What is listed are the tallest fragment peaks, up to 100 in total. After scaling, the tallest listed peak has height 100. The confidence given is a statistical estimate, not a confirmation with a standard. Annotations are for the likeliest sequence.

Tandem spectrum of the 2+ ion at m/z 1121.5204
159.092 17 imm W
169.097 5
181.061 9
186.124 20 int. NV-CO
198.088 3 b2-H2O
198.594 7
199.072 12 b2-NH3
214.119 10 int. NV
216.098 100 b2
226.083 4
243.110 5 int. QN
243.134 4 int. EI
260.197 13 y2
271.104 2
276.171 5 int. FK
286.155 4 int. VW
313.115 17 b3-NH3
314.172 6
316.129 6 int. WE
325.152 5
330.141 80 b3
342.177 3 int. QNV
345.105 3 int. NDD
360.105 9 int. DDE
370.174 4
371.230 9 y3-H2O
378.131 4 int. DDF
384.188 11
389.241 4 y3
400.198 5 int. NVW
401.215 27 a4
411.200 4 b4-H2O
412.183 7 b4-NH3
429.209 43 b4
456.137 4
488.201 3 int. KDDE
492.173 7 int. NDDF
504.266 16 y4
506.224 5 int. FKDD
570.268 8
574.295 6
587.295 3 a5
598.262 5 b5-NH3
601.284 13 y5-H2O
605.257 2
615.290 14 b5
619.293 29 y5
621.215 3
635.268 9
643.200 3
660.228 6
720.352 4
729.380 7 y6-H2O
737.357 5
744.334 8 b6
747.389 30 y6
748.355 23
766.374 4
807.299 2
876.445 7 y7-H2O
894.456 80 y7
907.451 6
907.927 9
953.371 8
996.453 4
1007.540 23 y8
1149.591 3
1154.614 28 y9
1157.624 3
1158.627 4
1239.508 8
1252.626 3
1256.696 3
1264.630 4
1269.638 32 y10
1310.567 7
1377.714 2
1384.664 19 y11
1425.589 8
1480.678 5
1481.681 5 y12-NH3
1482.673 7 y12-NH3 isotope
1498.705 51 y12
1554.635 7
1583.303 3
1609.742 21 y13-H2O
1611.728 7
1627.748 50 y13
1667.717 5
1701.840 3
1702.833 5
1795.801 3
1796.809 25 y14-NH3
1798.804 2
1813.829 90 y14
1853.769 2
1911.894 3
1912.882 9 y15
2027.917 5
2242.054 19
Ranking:
1) SQNVWENDDFIFKDDEIK - firm
PTMs: none
Mass error: +1.6 ppm
Share of listed intensity explained: 78%
Backbone bonds with an ion: 15 of 17
Source protein: Leucine-rich repeat domain-containing protein (FUT82_03380, A0A0B7GWD2)
Protein positions: 2-19
Residues the ladder does not order: S1-Q2, I17-K18

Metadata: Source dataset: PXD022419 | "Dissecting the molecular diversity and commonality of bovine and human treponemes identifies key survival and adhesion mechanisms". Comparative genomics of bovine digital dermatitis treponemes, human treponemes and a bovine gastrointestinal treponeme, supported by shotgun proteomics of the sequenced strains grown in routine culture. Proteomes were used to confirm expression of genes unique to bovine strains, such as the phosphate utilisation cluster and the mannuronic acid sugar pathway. Experimental condition: organism: Treponema phagedenis; material: cell pellet. The sample was digested using trypsin. Recorded on Q Exactive.